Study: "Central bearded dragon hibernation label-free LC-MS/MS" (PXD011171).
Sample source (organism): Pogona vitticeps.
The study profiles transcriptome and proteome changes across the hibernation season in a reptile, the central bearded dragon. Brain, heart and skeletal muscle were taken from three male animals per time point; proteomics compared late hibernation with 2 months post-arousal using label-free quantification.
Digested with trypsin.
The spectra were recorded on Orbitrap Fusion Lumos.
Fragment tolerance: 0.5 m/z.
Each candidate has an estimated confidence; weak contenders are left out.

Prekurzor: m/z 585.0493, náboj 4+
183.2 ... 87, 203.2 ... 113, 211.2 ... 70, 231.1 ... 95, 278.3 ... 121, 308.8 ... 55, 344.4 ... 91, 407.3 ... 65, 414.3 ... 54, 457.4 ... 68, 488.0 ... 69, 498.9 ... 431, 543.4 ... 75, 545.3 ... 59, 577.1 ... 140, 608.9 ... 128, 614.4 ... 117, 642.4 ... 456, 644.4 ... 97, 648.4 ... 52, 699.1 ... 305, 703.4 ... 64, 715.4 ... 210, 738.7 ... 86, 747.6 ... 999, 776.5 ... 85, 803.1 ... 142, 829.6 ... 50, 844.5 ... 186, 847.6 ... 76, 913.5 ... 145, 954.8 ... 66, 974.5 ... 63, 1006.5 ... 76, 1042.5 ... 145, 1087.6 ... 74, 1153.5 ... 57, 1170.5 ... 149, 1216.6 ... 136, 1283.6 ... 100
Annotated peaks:
a2	203.2
b2	231.1
y2	278.3
y3	407.3
y7(2+)	457.4
y12(3+)	498.9
b5	545.3
y10(2+)	642.4
b6	644.4
y11(2+)	699.1
b7	715.4
y12(2+)	747.6
y6	776.5
y13-18(2+)	803.1
b8	844.5
y14(2+)	847.6
y7	913.5
y16(2+)	954.8
y8	1042.5
y9-17	1153.5
y9	1170.5
y10	1283.6
Candidates:
1. TEAKDVAEPLLQEHQQIEMK, confident, 99%
Molecular formula: C100H165N27O35S; Theoretical neutral mass: 2336.1682 Da; Precursor error: -0.0 ppm; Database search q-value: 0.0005; Neutral mass: 2336.168 Da; Residues the ladder does not order: T1-E2, A3-K4, Q15-I17, M19-K20